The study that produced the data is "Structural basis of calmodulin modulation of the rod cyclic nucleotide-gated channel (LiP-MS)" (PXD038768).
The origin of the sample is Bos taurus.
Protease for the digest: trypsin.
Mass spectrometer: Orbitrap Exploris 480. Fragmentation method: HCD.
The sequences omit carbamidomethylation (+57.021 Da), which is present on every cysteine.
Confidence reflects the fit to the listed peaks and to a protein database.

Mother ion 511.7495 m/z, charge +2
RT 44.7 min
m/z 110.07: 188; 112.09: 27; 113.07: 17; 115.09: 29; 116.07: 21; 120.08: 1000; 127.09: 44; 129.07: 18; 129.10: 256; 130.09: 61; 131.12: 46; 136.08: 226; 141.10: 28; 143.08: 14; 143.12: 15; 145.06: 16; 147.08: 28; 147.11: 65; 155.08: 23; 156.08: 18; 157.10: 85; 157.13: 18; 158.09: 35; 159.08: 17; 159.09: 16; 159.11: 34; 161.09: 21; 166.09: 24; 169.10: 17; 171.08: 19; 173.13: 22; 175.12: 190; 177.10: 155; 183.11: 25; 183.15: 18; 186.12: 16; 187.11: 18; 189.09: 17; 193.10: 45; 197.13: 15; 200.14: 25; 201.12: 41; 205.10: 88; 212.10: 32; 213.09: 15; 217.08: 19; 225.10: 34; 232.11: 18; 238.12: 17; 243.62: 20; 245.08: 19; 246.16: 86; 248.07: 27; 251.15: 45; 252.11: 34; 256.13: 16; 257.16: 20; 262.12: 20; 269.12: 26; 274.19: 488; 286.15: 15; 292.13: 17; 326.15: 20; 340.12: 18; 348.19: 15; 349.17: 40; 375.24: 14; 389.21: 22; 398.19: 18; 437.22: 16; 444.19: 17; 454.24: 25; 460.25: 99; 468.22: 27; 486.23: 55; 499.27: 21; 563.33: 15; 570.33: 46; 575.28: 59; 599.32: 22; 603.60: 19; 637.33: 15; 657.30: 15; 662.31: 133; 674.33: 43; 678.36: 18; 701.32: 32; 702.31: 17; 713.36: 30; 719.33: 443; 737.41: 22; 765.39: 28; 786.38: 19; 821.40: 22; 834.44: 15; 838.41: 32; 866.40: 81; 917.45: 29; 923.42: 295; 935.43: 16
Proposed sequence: VGFGSDADVR
Confidence: 0.99
Modified residues: none; Molecular formula: C43H67N13O16; Monoisotopic mass: 1021.4829 Da; Precursor mass error: +1.5 ppm; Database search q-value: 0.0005; Source protein: Sodium/potassium-transporting ATPase subunit beta-3 (ATP1B3, Q3T0C6); Species: Bos taurus; Termini: one end was not made by the enzyme; Order not fixed by the main ion series: none
Peak assignments: 175.12 [y(1)] | 274.19 [y(2)] | 389.21 [y(3)] | 460.25 [y(4)] | 575.28 [y(5)] | 662.31 [y(6)] | 719.33 [y(7)] | 866.40 [y(8)] | 923.42 [y(9)] | 157.10 [b(2)] | 158.09 [y(1)-17] | 257.16 [y(2)-17] | 701.32 [y(7)-18] | 286.15 [b(3)-18] | 129.10 [a(2)] | 145.06 [internal GS] | 177.10 [internal GF-28] | 205.10 [internal GF] | 262.12 [internal GFG] | 292.13 [internal FGS] | 112.09 [immonium R-17] | 120.08 [immonium F]